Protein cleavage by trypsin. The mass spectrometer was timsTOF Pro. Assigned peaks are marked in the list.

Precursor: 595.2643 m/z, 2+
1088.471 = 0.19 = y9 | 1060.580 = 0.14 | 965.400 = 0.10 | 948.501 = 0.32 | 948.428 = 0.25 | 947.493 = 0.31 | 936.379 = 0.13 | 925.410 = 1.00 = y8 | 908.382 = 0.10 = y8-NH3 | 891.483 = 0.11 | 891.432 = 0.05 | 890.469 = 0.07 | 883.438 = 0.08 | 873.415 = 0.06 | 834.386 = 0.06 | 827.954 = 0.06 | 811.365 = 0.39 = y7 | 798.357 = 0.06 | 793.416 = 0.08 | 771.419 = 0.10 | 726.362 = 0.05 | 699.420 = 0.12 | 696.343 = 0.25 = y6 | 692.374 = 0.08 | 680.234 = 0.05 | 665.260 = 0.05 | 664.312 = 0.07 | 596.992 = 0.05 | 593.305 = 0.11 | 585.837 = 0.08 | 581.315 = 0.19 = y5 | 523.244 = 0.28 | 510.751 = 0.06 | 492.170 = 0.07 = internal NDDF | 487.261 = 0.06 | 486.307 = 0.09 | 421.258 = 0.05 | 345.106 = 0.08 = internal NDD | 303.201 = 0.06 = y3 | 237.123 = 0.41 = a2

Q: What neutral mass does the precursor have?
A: 1188.514 Da, from (m/z − 1.00728) × 2.

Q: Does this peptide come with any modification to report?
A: Modifications to report: none.

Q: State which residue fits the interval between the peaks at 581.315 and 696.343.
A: The peaks are 115.028 apart, matching aspartate (D) with residue mass 115.027.

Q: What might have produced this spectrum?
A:
* TYNDDFMGVK (99%)
Probable second peptide in the scan: KLGPTVGDVFR [z=2] - 421.258 -> y3 | 593.305 -> y5 | 692.374 -> y6 | 793.416 -> y7 | 890.469 -> y8 | 947.493 -> y9 | 1060.580 -> y10